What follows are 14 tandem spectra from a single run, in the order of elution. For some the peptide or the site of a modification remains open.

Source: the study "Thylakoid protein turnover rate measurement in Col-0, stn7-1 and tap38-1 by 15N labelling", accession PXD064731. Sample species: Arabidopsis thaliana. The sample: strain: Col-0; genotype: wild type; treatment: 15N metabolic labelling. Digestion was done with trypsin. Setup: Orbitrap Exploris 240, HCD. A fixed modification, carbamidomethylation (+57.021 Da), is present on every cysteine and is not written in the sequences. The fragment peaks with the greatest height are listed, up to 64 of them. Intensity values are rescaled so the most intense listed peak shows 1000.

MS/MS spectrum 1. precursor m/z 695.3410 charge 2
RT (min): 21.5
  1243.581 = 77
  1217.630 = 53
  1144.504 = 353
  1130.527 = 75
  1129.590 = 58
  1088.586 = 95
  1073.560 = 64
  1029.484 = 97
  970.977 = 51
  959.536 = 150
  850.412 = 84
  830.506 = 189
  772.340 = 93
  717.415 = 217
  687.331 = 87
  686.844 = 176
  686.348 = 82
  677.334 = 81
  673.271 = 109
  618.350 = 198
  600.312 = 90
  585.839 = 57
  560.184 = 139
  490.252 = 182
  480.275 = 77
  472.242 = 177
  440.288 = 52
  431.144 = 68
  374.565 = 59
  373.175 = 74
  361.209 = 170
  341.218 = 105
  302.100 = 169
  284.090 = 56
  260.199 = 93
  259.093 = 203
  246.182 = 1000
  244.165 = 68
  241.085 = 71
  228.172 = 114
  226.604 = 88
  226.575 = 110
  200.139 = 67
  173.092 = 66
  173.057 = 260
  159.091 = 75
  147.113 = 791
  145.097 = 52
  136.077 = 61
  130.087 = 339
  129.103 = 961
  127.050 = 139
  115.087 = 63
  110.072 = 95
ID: GDEEELVKEN(+0.98)VK (99%)
Mods: deamidation on N10
Mass error: +0.2 ppm
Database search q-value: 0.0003
Peaks accounted for: 129.103 (y1-H2O), 130.087 (y1-NH3), 147.113 (y1), 173.057 (b2), 228.172 (y2-H2O), 241.085 (internal-EE-H2O), 246.182 (y2), 259.093 (internal-EE), 284.090 (b3-H2O), 302.100 (b3), 361.209 (y3), 373.175 (internal-KEN(+0.98)), 431.144 (b4), 472.242 (y4-H2O), 480.275 (y8^2+), 490.252 (y4), 560.184 (b5), 600.312 (y10-H2O^2+), 618.350 (y5), 673.271 (b6), 686.348 (precursor-H2O^2+), 717.415 (y6), 772.340 (b7), 830.506 (y7), 959.536 (y8), 1029.484 (b9), 1088.586 (y9), 1144.504 (b10), 1217.630 (y10), 1243.581 (b11)

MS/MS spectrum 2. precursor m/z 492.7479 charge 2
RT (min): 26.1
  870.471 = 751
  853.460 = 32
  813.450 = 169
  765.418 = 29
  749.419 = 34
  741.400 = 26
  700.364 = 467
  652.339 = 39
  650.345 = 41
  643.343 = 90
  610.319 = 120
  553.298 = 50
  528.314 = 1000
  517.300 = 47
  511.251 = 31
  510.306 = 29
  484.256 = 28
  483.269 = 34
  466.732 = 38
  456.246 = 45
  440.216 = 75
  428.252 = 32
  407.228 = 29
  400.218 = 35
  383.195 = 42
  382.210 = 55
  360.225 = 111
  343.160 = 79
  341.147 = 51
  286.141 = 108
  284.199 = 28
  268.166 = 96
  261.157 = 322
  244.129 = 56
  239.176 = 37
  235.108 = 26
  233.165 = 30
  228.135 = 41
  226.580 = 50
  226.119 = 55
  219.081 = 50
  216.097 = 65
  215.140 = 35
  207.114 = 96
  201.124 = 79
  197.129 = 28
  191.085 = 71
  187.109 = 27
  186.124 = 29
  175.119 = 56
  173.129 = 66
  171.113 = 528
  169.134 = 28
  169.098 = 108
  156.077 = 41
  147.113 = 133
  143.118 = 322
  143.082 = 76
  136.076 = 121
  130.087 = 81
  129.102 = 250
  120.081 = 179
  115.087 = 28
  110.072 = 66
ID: no confident match

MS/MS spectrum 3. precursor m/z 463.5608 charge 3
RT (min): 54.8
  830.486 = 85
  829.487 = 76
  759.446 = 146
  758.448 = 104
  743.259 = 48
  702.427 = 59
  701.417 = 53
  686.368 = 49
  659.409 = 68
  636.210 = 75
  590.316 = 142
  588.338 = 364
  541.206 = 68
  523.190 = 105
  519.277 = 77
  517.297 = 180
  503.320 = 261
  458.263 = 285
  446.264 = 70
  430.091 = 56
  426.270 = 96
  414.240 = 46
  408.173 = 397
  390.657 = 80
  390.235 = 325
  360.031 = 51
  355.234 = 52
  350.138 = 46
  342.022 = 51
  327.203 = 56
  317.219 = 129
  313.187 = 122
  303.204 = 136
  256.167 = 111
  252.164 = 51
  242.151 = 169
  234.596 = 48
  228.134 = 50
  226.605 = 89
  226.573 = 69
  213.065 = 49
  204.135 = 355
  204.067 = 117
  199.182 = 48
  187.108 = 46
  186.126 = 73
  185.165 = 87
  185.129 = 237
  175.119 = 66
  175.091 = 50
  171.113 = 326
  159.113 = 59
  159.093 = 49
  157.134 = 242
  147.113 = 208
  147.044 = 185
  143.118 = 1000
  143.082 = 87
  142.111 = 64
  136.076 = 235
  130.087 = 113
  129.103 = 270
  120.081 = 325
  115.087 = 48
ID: ADADYYSVLGVSK at M+1 (50%)
Peaks accounted for: 129.103 (y1-H2O), 130.087 (y1-NH3), 136.076 (immonium Y), 147.113 (y1), 187.108 (y4-NH3^2+), 252.164 (y5^2+), 390.235 (y4), 503.320 (y5)

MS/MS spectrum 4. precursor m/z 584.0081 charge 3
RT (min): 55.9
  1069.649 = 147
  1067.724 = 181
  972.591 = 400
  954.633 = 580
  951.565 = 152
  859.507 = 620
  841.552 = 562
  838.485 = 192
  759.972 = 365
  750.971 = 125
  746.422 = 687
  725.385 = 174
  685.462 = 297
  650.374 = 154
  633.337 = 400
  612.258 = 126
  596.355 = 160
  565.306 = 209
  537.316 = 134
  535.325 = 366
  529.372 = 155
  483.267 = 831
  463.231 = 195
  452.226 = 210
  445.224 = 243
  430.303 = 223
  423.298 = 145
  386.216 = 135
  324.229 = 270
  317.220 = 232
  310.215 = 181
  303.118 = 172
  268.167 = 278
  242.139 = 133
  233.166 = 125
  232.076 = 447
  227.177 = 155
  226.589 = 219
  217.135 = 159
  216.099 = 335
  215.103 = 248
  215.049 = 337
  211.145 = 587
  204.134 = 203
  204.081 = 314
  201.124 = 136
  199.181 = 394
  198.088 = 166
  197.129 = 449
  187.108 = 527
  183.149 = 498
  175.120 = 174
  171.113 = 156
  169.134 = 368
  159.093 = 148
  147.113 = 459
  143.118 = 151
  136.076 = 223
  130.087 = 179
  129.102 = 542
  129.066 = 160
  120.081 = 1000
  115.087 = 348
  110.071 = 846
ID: ACGTVGHIIGVGVVLGLK (99%)
Mods: only the fixed ones
Mass error: +3.1 ppm
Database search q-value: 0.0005
Peaks accounted for: 110.071 (immonium H), 129.102 (y1-H2O), 130.087 (y1-NH3), 147.113 (y1), 204.081 (a2), 232.076 (b2), 317.220 (y3), 430.303 (y4), 529.372 (y5), 685.462 (y7), 750.971 (y16-H2O^2+), 759.972 (y16^2+), 841.552 (y9), 954.633 (y10), 1067.724 (y11)

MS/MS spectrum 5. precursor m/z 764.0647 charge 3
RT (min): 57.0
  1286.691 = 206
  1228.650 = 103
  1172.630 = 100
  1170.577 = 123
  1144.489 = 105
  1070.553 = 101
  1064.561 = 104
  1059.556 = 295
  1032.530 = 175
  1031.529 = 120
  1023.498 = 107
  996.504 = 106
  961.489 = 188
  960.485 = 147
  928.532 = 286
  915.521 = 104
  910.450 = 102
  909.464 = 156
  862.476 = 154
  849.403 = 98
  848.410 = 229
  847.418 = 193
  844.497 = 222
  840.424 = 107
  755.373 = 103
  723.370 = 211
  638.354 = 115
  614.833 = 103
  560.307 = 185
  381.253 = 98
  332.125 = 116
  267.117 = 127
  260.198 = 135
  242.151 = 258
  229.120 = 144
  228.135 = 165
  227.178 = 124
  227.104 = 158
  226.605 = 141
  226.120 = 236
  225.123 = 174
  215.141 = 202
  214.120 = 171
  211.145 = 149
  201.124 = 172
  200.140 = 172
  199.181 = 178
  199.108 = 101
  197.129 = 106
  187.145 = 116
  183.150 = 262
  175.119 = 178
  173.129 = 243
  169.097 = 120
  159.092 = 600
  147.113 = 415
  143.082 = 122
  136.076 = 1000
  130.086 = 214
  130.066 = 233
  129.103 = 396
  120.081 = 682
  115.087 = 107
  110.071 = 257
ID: AANPQPAIVWASSSSVYGLNEK at M+1 (90%)
Mods: none
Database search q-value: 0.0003
Peaks accounted for: 115.087 (a2), 129.103 (y1-H2O), 130.086 (y1-NH3), 136.076 (immonium Y), 143.082 (b2), 147.113 (y1), 159.092 (immonium W), 381.253 (internal-PAIV), 560.307 (y5), 723.370 (y6), 755.373 (y14-NH3^2+), 862.476 (b9), 909.464 (y8), 996.504 (y9), 1031.529 (b10-NH3), 1032.530 (b10-NH3 iso1), 1170.577 (y11)

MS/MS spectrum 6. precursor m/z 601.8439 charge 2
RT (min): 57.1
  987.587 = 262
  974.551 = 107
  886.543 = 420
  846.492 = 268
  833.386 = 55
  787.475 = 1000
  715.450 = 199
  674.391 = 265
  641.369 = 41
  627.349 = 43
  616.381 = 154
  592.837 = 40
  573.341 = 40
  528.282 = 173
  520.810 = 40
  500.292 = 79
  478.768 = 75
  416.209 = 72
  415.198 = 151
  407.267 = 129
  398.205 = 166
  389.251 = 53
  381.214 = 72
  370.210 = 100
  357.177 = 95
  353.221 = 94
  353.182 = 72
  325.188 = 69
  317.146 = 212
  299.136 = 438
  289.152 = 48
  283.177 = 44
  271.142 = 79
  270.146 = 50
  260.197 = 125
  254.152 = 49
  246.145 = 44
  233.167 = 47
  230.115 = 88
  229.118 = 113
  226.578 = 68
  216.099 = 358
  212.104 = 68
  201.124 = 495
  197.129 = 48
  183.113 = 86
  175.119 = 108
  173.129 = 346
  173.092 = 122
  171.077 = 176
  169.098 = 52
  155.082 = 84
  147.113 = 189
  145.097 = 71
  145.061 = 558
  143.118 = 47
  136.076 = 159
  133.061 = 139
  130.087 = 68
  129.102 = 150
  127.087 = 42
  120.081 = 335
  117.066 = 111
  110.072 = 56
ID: SGATVIN(-17.03)GLFLK (70%)
Peaks accounted for: 117.066 (a2), 120.081 (immonium F), 129.102 (y1-H2O), 130.087 (y1-NH3), 145.061 (b2), 145.097 (internal-AT-CO), 147.113 (y1), 155.082 (internal-AT-H2O), 173.092 (internal-AT), 173.129 (internal-TV-CO), 183.113 (internal-TV-H2O), 201.124 (internal-TV), 212.104 (internal-GAT-H2O), 216.099 (b3), 230.115 (internal-GAT), 260.197 (y2), 289.152 (a4), 299.136 (b4-H2O), 317.146 (b4), 381.214 (internal-IN(-17.03)GL), 398.205 (b5-H2O), 407.267 (y3), 415.198 (internal-N(-17.03)GLF), 520.810 (y10-H2O^2+), 592.837 (precursor-H2O^2+), 674.391 (y6), 787.475 (y7), 886.543 (y8), 987.587 (y9)

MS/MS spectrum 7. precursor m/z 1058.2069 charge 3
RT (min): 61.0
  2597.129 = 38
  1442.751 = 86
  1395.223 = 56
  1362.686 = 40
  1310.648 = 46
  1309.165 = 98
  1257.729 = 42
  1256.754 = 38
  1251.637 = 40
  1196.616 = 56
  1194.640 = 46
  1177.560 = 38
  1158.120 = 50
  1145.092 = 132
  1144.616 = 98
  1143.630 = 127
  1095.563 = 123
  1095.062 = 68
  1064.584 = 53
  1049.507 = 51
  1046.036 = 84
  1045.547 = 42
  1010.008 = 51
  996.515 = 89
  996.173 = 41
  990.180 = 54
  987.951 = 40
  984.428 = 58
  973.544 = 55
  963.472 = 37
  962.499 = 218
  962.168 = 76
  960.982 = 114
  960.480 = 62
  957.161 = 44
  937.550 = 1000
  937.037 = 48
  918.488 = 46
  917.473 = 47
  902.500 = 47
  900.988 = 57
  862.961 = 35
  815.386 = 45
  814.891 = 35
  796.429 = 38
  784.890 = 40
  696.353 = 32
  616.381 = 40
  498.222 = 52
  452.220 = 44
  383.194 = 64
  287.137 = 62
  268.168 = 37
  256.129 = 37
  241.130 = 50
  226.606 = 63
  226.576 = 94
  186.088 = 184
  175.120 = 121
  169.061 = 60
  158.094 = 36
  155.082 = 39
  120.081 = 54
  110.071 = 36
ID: ANTPGIDDVVVAVHCHNDLGLATANSIAGIR at M+2 (90%)
Mods: only the fixed ones
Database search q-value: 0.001
Peaks accounted for: 110.071 (immonium H), 158.094 (a2), 169.061 (b2-NH3), 175.120 (y1), 186.088 (b2), 256.129 (internal-TPG), 268.168 (internal-PGI), 287.137 (b3), 383.194 (internal-PGID), 498.222 (internal-PGIDD), 616.381 (y6), 902.500 (y9), 960.480 (y18^2+), 960.982 (y18^2+ iso1), 962.168 (y28^3+), 962.499 (y28^3+ iso1), 973.544 (y10), 1010.008 (y19^2+), 1045.547 (y20^2+), 1095.062 (y21^2+), 1095.563 (y21^2+ iso1), 1143.630 (y12), 1144.616 (y22^2+), 1251.637 (b13), 1256.754 (y13), 1309.165 (y25^2+), 1442.751 (y28^2+)

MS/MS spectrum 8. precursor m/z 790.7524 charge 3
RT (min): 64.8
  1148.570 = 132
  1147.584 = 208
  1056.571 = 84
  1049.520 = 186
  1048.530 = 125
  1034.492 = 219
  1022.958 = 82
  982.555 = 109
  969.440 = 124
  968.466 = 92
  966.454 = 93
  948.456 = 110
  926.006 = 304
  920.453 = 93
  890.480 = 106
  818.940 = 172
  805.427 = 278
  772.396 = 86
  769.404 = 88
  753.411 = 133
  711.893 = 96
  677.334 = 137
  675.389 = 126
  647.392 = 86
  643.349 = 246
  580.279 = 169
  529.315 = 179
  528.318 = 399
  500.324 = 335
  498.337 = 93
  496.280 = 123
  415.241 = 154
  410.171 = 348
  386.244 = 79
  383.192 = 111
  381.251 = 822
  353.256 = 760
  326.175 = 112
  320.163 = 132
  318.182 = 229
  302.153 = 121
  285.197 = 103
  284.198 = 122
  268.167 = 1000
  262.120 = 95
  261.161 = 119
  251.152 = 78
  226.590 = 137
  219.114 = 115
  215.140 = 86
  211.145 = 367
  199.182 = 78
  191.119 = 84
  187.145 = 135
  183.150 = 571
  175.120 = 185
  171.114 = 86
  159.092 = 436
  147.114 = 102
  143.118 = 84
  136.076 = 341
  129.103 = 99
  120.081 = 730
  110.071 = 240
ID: GGYEITIVDASN(-17.03)GREVIDIIPR (35%)
Peaks accounted for: 136.076 (immonium Y), 175.120 (y1), 498.337 (y4), 711.893 (y13^2+), 769.404 (y14^2+), 818.940 (y15^2+), 926.006 (y17^2+), 982.555 (y18^2+)

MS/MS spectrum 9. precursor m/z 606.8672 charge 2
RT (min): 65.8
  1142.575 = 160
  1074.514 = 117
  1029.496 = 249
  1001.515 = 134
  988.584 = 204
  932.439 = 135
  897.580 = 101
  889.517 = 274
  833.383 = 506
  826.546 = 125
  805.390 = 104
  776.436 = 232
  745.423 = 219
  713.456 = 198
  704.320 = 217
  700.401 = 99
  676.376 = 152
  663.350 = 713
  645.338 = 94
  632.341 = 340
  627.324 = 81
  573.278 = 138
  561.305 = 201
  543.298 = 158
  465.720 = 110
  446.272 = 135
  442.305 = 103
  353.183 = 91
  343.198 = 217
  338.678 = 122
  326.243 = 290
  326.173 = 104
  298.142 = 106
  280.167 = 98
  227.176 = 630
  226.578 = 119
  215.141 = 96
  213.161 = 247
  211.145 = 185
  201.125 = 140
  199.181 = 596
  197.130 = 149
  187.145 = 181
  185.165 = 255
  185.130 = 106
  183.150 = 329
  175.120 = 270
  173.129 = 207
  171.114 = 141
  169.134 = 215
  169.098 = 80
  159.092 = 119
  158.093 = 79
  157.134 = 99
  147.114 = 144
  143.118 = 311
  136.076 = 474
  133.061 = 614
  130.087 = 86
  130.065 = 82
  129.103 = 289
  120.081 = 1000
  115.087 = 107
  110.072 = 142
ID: N(+0.98)SLALALSPVVK (80%)
Peaks accounted for: 129.103 (y1-H2O), 130.087 (y1-NH3), 147.114 (y1), 298.142 (b3-H2O), 442.305 (y4), 713.456 (y7), 826.546 (y8), 897.580 (y9)

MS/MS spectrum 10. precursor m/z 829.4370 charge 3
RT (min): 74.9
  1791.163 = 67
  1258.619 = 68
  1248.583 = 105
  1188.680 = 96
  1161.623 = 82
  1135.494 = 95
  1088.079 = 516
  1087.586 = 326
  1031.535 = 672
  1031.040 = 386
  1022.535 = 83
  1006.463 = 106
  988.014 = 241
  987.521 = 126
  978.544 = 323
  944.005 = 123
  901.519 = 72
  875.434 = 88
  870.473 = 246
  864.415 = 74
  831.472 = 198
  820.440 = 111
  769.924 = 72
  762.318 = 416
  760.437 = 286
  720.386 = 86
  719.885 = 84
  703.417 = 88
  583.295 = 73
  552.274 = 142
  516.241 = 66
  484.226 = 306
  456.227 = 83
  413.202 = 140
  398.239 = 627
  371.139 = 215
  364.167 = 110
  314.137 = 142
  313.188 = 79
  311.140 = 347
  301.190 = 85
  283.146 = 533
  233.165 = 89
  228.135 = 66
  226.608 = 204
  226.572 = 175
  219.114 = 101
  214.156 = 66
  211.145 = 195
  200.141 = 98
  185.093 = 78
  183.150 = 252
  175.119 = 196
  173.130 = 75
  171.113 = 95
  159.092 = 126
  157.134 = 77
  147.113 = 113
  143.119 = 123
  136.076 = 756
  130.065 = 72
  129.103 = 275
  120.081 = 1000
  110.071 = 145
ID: YFLSSFTTVYSMRPLAAGAVFR at M+2 (90%)
Mods: none
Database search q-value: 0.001
Peaks accounted for: 120.081 (immonium F), 136.076 (immonium Y), 175.119 (y1), 228.135 (internal-GAV), 283.146 (a2), 311.140 (b2), 313.188 (internal-LAAG), 719.885 (y13^2+), 720.386 (y13^2+ iso1), 870.473 (y16^2+), 901.519 (y9), 944.005 (y17^2+), 987.521 (y18^2+), 988.014 (y18^2+ iso1), 1022.535 (y19-NH3^2+), 1031.040 (y19^2+), 1031.535 (y19^2+ iso1), 1087.586 (y20^2+), 1088.079 (y20^2+ iso1), 1188.680 (y11)

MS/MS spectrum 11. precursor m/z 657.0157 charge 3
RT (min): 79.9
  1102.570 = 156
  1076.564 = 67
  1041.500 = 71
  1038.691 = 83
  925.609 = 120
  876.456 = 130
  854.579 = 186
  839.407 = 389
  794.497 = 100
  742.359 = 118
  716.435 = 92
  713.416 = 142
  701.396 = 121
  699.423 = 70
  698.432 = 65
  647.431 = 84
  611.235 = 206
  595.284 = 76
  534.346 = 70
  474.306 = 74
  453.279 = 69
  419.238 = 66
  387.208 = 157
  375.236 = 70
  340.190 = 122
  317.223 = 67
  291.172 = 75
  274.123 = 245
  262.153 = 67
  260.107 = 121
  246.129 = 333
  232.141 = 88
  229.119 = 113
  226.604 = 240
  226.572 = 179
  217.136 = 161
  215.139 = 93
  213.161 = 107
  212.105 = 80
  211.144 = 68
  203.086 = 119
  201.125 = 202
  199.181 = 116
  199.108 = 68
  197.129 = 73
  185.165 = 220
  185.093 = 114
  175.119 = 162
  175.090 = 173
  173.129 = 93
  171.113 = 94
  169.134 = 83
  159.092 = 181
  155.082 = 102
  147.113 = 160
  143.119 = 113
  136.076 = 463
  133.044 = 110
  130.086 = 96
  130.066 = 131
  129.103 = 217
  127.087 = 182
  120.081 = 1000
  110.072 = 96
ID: AMGILTVGIATTPFSFEGR at M+1 (90%)
Mods: none
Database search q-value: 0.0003
Peaks accounted for: 120.081 (immonium F), 175.090 (a2), 175.119 (y1), 203.086 (b2), 232.141 (y2), 260.107 (b3), 595.284 (y5), 742.359 (y6), 839.407 (y7), 1041.500 (y9)

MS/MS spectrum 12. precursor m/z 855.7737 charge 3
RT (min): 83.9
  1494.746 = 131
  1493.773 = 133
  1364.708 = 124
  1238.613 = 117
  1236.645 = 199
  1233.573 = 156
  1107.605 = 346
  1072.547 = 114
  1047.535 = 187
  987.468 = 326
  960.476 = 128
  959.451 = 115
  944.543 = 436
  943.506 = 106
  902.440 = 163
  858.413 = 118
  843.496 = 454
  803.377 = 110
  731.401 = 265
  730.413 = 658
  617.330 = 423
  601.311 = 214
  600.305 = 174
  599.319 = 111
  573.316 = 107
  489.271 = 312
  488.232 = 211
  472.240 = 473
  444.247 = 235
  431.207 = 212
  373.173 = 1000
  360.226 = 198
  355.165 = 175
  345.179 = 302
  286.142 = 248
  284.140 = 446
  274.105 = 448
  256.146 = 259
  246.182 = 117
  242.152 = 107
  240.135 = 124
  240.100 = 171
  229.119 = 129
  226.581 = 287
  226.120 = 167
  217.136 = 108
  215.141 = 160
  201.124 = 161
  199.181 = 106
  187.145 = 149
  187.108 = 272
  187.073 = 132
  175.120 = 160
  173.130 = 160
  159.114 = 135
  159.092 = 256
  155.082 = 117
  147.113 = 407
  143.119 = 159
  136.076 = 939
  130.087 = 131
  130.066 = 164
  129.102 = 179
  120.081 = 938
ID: VSGEVPWFGIEQEYTLLQQ(+0.98)NVK (95%)
Mods: deamidation on Q19
Mass error: +7.6 ppm
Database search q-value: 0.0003
Peaks accounted for: 120.081 (immonium F), 129.102 (y1-H2O), 130.087 (y1-NH3), 136.076 (immonium Y), 147.113 (y1), 159.092 (immonium W), 159.114 (a2), 187.073 (internal-GE), 187.108 (b2), 187.145 (internal-TL-CO), 201.124 (internal-EV-CO), 215.141 (internal-TL), 226.120 (b3-H2O), 229.119 (internal-EV), 242.152 (internal-LQ), 246.182 (y2), 256.146 (internal-PW-CO), 274.105 (internal-SGE), 284.140 (internal-PW), 286.142 (internal-GEV), 345.179 (a4), 355.165 (b4-H2O), 360.226 (y3), 373.173 (b4), 431.207 (internal-PWF), 444.247 (a5), 472.240 (b5), 488.232 (internal-PWFG), 489.271 (y4), 600.305 (y5-NH3), 601.311 (internal-PWFGI), 617.330 (y5), 730.413 (y6), 843.496 (y7), 902.440 (b8), 944.543 (y8), 1047.535 (y17^2+), 1072.547 (b10), 1107.605 (y9), 1236.645 (y10), 1364.708 (y11)

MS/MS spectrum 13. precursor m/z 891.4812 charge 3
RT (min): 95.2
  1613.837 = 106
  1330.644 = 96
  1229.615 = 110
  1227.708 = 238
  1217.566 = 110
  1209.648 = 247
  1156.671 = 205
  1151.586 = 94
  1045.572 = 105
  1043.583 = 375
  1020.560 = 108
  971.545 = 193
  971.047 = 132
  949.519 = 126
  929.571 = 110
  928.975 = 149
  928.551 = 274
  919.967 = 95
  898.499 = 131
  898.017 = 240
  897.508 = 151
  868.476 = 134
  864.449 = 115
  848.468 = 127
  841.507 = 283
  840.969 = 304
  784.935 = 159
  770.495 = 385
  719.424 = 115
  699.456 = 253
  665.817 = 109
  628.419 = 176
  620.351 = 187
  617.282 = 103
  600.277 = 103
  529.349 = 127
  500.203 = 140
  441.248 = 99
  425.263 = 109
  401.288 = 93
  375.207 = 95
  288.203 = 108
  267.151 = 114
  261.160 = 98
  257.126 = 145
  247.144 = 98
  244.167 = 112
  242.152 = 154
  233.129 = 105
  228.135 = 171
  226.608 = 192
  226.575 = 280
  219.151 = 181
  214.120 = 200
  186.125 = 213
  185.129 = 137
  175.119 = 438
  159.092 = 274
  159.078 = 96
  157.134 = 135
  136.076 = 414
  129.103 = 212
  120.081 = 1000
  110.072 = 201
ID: EATTDVWQGTQLLAIDSAAAVQLLR at M+2 (99%)
Mods: none
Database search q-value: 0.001
Peaks accounted for: 159.092 (immonium W), 175.119 (y1), 214.120 (internal-AAA), 242.152 (internal-AAV), 288.203 (y2), 401.288 (y3), 500.203 (b5-H2O), 529.349 (y4), 617.282 (b6), 628.419 (y5), 699.456 (y6), 770.495 (y7), 928.551 (y9), 1043.583 (y10), 1156.671 (y11), 1217.566 (b11), 1227.708 (y12), 1330.644 (b12)

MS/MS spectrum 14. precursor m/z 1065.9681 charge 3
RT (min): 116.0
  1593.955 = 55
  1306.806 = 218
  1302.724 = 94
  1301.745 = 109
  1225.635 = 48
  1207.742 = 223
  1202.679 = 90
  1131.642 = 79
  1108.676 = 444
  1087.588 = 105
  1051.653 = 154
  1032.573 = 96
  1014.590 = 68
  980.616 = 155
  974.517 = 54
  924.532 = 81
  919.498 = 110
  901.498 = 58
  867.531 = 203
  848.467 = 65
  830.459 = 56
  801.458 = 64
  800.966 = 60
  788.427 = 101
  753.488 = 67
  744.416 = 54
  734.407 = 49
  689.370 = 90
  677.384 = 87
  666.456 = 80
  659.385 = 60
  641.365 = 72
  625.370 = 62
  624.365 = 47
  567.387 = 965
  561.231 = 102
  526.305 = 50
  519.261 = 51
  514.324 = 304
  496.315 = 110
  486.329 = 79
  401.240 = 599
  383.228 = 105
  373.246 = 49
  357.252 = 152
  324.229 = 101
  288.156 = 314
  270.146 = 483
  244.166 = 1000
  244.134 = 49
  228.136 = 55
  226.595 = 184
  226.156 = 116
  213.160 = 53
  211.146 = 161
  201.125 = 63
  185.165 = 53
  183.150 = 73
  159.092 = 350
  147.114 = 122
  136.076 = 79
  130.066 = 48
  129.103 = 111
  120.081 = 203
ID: STVLIYGGGAIVAVWLSSIVVGAINSVPLLPK at M+2 (99%)
Mods: none
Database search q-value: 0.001
Peaks accounted for: 129.103 (y1-H2O), 136.076 (immonium Y), 147.114 (y1), 159.092 (immonium W), 183.150 (internal-PL-CO), 185.165 (internal-VL-CO), 201.125 (internal-TV), 211.146 (internal-PL), 213.160 (internal-VL), 226.156 (y2-H2O), 228.136 (internal-IN), 244.166 (y2), 270.146 (b3-H2O), 288.156 (b3), 324.229 (internal-PLL), 357.252 (y3), 373.246 (a4), 383.228 (b4-H2O), 401.240 (b4), 486.329 (a5), 496.315 (b5-H2O), 514.324 (b5), 567.387 (y5), 666.456 (y6), 677.384 (b6), 734.407 (b7), 753.488 (y7), 867.531 (y8), 919.498 (b10), 980.616 (y9), 1032.573 (b11), 1051.653 (y10), 1108.676 (y11), 1131.642 (b12), 1202.679 (b13), 1207.742 (y12), 1301.745 (b14), 1306.806 (y13), 1593.955 (y16)